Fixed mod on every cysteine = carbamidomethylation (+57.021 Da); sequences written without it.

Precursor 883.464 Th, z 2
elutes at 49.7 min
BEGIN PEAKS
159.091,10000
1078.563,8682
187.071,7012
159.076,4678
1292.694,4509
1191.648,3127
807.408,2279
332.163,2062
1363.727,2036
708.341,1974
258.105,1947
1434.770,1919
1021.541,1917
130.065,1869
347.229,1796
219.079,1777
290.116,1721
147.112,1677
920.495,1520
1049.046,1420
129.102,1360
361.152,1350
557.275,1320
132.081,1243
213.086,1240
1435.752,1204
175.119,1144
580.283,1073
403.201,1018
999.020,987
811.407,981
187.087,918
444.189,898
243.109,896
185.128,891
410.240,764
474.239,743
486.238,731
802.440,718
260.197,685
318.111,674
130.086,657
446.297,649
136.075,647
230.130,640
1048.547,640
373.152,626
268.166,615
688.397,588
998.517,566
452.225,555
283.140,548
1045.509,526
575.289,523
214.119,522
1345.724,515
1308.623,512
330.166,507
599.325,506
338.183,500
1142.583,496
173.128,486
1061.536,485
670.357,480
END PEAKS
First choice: IAM[Oxidation]AATLGTLVQQNYR
P(correct): 0.99
Mods: oxidation on M3 | Formula: C76H128N22O24S | Calculated monoisotopic mass: 1764.9193 Da | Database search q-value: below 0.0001 | From protein: Protein fucoxanthin chlorophyll a/c protein (Lhcf17, B7GC99) | Position in protein: 80-95 | Taxon: Phaeodactylum tricornutum
Fragment ions: 136.075 = immonium Y; 159.076 = int GT; 175.119 = y1; 185.128 = b2; 219.079 = int AM[Oxidation]; 243.109 = int QN; 268.166 = b3-CH4SO; 290.116 = int AM[Oxidation]A; 332.163 = b3; 338.183 = y2; 361.152 = int AM[Oxidation]AA; 403.201 = b4; 410.240 = b5-CH4SO; 452.225 = y3; 474.239 = b5; 557.275 = b6-H2O; 575.289 = b6; 580.283 = y4; 670.357 = b7-H2O; 708.341 = y5; 807.408 = y6; 920.495 = y7; 1021.541 = y8; 1061.536 = y9-NH3; 1078.563 = y9; 1191.648 = y10; 1292.694 = y11; 1345.724 = y12-H2O; 1363.727 = y12; 1434.770 = y13

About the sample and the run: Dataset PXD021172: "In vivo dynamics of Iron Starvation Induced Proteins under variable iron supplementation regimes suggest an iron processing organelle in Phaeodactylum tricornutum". The biological material was derived from Phaeodactylum tricornutum. Conditions of this sample: material: cells. Proteolysis: trypsin. Data were collected on Q Exactive Plus.